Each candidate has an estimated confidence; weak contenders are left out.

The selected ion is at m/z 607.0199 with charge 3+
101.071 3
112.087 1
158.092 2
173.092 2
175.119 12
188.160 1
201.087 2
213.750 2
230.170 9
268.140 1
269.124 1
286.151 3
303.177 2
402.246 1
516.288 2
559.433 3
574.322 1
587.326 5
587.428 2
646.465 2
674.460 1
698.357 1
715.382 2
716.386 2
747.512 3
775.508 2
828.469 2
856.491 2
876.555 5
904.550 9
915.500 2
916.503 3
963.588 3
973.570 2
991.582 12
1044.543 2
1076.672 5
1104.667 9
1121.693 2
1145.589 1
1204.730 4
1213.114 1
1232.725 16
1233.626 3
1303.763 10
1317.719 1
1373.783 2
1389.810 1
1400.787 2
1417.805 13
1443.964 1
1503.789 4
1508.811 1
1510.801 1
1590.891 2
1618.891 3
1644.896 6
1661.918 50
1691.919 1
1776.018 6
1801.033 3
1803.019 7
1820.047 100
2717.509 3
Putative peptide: (tmt)-K(tmt)STESLQANVQR
Certainty: confident
Modifications: a TMT 6/10/11-plex tag on the N-terminus and a TMT 6/10/11-plex tag on K1 | Share of listed intensity explained: 41% | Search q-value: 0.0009 | Precursor neutral mass: 1818.038 Da | Order taken from the database: none
Peaks accounted for: 101.071 [Imm-Q]; 112.087 [Imm-R-17]; 158.092 [y1-17]; 175.119 [y1]; 230.170 [whole tag]; 286.151 [y2-17]; 303.177 [y2]; 402.246 [y3]; 516.288 [y4]; 559.433 [a1]; 587.326 [y5]; 587.428 [b1]; 646.465 [a2]; 674.460 [b2]; 698.357 [y6-17]; 715.382 [y6]; 747.512 [a3]; 775.508 [b3]; 828.469 [y7]; 876.555 [a4]; 904.550 [b4]; 915.500 [y8]; 963.588 [a5]; 973.570 [b5-18]; 991.582 [b5]; 1044.543 [y9]; 1076.672 [a6]; 1104.667 [b6]; 1145.589 [y10]; 1204.730 [a7]; 1232.725 [b7]; 1303.763 [b8]; 1389.810 [a9]; 1400.787 [b9-17]; 1417.805 [b9]

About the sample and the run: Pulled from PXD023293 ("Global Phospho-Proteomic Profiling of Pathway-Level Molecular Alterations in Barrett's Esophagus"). The sample was obtained from Homo sapiens. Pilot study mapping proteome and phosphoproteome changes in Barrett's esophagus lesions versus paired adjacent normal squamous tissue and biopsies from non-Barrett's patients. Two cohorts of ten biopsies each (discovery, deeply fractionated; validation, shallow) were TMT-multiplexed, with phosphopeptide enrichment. The sample: material: esophageal biopsy; multiplexed: Barrett's esophagus, paired adjacent normal and non-Barrett's control biopsies. Digestion protease: trypsin. Run on Q Exactive HF-X. The peak lists were processed by MaxQuant, which moves fragments of known charge to their 1+ m/z.